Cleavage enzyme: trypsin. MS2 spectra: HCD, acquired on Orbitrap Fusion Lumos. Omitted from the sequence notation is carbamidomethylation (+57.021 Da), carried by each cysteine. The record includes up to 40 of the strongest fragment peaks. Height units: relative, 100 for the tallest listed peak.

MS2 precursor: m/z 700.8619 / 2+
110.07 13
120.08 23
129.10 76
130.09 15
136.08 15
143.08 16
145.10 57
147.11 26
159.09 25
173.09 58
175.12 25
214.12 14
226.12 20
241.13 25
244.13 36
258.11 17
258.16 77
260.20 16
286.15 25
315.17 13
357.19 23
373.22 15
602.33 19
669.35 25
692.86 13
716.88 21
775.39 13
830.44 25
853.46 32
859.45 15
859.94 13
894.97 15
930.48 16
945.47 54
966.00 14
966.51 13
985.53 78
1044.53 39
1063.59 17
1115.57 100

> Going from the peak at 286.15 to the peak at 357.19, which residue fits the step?
The gap comes to 71.04. The residue that fits is alanine (A), residue mass 71.04.

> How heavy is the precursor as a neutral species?
Evaluating 2 × (m/z − 1.00728) gives 1399.709 Da.

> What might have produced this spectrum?
WVAVDEVTQPTR [99%]

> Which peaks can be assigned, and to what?
159.09 = imm(W), 175.12 = y1, 258.16 = a2, 286.15 = b2, 357.19 = b3, 373.22 = y3, 602.33 = y5, 830.44 = y7, 945.47 = y8, 1044.53 = y9, 1115.57 = y10

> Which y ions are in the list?
y1, y3, y5, y7, y8, y9 and y10.

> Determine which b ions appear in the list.
b2 and b3.

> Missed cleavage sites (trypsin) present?
No missed sites.

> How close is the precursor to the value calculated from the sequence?
With a calculated m/z of 700.8621, the error comes to -0.2 ppm.